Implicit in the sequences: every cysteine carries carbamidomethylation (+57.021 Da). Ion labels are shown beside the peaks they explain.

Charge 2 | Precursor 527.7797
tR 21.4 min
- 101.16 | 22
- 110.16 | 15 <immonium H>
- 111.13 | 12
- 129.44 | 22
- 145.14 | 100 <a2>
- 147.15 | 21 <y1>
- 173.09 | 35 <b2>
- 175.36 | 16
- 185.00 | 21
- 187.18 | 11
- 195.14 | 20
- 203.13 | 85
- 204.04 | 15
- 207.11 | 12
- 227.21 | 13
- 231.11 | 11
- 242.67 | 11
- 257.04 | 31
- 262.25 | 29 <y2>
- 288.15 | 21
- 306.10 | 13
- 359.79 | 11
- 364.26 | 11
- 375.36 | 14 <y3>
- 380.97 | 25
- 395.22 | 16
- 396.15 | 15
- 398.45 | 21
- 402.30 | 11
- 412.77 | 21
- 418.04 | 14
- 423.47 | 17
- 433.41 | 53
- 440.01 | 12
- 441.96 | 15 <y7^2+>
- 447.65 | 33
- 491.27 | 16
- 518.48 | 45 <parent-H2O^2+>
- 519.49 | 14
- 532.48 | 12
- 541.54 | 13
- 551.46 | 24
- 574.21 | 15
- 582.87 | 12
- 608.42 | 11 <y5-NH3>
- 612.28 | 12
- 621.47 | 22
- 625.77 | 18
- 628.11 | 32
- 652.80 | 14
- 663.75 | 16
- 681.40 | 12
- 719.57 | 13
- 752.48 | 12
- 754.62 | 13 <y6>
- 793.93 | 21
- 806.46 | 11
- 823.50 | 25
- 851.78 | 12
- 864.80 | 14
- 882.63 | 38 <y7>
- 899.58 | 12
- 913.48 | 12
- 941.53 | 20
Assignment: TAQEHLIDK
Reliability: highly likely
Mods: none
Molecular formula: C45H75N13O16
Monoisotopic mass: 1053.5455 Da
Explained intensity: 26%
Cleavages seen: 5 of 8
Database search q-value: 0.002
Source protein: RNA helicase (DR_0335, Q9RXH8)
Residues: 417-425
Protein's organism: Deinococcus radiodurans
Observed mass: 1053.545 Da

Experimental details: Source species: Deinococcus radiodurans R1 = ATCC 13939 = DSM 20539. Sample details: strain: R1 (ATCC 13939); material: whole-cell lysate; genotype: wild type; treatment: 8-oxoG-modified RNA bait; medium: TGY; time: harvested at OD600 0.8; extract: RNA affinity pull-down eluate. Proteins were digested with trypsin. The technique used to fragment the peptides was HCD. Low-resolution MS/MS; allow 0.5 m/z on fragment masses.